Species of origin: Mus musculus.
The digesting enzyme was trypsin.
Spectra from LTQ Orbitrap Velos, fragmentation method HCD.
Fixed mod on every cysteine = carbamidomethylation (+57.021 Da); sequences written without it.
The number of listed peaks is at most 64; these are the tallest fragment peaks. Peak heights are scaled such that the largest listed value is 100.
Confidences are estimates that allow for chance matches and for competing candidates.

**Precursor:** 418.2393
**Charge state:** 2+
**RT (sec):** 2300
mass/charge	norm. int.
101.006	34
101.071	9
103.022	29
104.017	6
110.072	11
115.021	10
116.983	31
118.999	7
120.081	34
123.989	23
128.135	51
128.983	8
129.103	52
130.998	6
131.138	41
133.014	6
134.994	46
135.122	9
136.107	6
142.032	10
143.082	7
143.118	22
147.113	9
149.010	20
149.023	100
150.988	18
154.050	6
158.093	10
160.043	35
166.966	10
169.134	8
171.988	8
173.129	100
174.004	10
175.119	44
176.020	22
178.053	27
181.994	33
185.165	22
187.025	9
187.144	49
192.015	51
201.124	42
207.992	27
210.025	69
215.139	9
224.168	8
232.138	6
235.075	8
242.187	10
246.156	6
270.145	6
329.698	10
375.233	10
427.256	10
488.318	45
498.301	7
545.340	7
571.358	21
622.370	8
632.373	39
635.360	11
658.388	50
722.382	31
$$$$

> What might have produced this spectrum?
{"LSM(+15.99)LSIR": "very strong"}

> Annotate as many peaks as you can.
158.093,y1-NH3
173.129,a2
175.119,y1
201.124,b2
375.233,y3
488.318,y4
571.358,y5-CH4SO
635.360,y5
658.388,y6-CH4SO
722.382,y6